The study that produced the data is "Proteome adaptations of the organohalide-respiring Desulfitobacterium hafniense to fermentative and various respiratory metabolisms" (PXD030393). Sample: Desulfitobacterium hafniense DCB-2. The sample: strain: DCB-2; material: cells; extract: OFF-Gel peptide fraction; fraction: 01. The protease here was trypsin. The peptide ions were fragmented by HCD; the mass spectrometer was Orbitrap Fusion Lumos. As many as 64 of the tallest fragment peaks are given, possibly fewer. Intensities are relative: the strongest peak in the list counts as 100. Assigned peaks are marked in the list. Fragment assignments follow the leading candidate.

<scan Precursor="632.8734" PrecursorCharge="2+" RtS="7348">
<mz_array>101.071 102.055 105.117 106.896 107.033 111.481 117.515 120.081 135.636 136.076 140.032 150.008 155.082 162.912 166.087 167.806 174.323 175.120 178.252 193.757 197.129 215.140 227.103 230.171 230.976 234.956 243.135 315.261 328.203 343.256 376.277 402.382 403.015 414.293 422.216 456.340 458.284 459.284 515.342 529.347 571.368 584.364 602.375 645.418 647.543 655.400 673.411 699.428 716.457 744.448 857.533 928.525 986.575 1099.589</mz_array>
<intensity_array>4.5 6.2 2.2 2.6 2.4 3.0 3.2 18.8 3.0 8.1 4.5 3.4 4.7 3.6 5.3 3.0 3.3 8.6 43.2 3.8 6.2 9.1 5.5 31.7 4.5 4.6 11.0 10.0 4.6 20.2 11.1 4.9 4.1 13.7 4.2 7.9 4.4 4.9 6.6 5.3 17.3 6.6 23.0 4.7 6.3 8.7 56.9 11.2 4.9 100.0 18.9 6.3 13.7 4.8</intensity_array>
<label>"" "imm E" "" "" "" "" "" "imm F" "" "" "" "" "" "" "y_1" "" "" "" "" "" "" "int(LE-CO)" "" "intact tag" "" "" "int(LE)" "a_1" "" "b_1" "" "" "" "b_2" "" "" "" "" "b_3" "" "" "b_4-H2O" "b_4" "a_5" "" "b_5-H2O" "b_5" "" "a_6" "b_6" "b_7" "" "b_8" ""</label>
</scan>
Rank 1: [TMT6plex]-IATSAALELF
Assignment confidence: firm, 99%
Could also be: none found
Modifications: a TMT 6/10/11-plex tag on the N-terminus
Calculated mass: 1263.7277 Da
Precursor mass error: +3.6 ppm
Explained intensity: 62%
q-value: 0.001
Neutral mass: 1263.732 Da